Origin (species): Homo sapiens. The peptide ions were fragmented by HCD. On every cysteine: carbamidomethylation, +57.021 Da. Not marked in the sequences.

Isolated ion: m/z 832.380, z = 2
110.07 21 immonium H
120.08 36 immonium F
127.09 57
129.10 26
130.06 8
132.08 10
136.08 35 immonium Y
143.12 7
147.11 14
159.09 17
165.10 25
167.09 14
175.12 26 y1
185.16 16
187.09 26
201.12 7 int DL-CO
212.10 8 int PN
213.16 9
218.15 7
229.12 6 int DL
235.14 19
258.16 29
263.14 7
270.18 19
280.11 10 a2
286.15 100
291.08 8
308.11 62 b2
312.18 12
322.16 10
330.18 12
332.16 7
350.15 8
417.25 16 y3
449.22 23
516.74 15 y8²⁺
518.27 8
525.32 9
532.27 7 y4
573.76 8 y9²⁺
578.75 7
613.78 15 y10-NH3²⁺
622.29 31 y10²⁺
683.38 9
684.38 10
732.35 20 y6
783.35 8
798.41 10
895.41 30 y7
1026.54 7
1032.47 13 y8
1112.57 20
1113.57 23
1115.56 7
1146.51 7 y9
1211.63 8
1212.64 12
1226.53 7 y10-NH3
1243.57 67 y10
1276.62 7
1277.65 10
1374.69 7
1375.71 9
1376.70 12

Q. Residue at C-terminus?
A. Arginine, i.e. R.

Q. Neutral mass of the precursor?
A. 1662.745 Da, obtained as 2 × (m/z − 1.00728).

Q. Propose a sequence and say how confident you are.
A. FCIPNHYAEDLER
Confidence: very strong